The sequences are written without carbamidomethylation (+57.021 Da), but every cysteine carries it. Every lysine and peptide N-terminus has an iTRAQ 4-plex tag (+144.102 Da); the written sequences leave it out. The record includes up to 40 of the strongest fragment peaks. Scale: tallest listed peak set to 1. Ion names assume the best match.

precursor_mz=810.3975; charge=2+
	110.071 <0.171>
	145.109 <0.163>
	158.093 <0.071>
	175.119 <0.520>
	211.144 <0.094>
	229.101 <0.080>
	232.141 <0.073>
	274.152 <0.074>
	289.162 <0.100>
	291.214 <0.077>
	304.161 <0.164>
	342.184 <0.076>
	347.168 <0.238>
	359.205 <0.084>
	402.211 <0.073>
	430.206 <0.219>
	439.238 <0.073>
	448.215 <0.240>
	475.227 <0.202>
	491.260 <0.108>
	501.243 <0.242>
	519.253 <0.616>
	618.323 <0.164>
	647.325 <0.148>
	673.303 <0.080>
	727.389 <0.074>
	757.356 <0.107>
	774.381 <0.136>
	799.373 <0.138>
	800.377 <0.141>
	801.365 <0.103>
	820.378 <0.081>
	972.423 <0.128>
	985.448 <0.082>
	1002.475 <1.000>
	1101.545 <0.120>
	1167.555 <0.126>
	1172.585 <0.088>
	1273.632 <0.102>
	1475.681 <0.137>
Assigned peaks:
175.119,y1 +R
304.161,y2 +E
774.381,y6
1002.475,y8 +PM
1101.545,y9 +V
1172.585,y10 +A
1273.632,y11 +T
232.141,b1 +S
347.168,b2 +D
448.215,b3 +T
519.253,b4 +A
618.323,b5 +V
158.093,y1-NH3
757.356,y6-NH3
985.448,y8-NH3
430.206,b3-H2O
501.243,b4-H2O
491.260,a4
211.144,internal PL
229.101,internal PM
342.184,internal MPL
439.238,internal PMPL
145.109,whole tag
Potential peptides: {"SDTAVPMPLMEER": "99%"}
PTMs: only the fixed ones
Molecular formula: C65[13C]3H114N17[15N]O23S2
Precursor error: -0.8 ppm
Explained intensity: 71%
Protein match: Queuosine 5'-phosphate N-glycosylase/hydrolase (QNG1, G3X8U3)
Protein's organism: Mus musculus
Measured neutral mass: 1618.780 Da
Order not fixed by the main ion series: P6-M7, P8-E11

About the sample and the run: The sample was taken from Mus musculus. Recorded for this sample: material: sperm; itraq mix: Cmtm4 knockout and wild type. The proteins had been digested by trypsin. The data come from Q Exactive.